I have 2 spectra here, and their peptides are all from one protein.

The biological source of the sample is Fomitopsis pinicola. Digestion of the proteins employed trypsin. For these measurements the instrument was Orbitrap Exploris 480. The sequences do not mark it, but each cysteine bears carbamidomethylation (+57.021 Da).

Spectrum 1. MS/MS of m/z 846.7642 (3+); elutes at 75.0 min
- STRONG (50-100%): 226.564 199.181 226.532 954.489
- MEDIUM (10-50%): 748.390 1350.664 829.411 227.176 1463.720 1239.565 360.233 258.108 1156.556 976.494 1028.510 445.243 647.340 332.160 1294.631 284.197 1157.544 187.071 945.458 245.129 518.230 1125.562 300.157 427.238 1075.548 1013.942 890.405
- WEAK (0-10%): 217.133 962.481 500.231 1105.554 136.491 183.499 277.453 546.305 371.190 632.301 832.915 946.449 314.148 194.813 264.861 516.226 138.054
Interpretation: ILGEAM[Oxidation]PFSIIGSTEEVTTADGRK
Certainty: 99%
Ions assigned:
  360.233 y3+ +GRK
  546.305 y5+ +AD
  647.340 y6+ +T
  748.390 y7+ +T
  976.494 y9+ +EV
  1105.554 y10+ +E
  1350.664 y13+ +GST
  1463.720 y14+ +I
  954.489 y18++
  1156.556 y22++
  227.176 b2+ +IL
  284.197 b3+ +G
  962.481 b9+
  1075.548 b10+ +I
  199.181 a2+
  187.071 internal GE
  217.133 internal PF-CO
  245.129 internal PF
  258.108 internal GEA
  300.157 internal LGE
  314.148 internal PFS-H2O
  332.160 internal PFS
  371.190 internal LGEA
  445.243 internal PFSI

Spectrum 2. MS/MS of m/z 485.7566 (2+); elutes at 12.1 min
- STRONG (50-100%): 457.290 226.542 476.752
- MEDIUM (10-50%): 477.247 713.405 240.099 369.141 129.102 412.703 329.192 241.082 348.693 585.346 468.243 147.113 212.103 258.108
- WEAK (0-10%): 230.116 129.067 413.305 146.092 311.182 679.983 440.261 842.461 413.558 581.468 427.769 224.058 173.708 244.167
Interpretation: QEQQPGRK
Certainty: 99%
Ions assigned:
  147.113 y1+ +K
  457.290 y4+ +PGR
  585.346 y5+ +Q
  713.405 y6+ +Q
  258.108 b2+ +QE
  412.703 b7++
  129.102 y1-H2O+
  440.261 y4-NH3+
  348.693 y6-NH3++
  240.099 b2-H2O+
  241.082 b2-NH3+
  369.141 b3-NH3+
  230.116 a2+
  476.752 precursor-H2O++
  477.247 precursor-NH3++
  311.182 internal PGR

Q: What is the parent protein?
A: Septin-type G domain-containing protein (FOMPIDRAFT_1170470, S8DQJ7, Fomitopsis schrenkii).

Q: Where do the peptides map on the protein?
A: QEQQPGRK (127-134), ILGEAMPFSIIGSTEEVTTADGRK (223-246).

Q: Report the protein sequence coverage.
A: Covered residues: 32/385 (8%).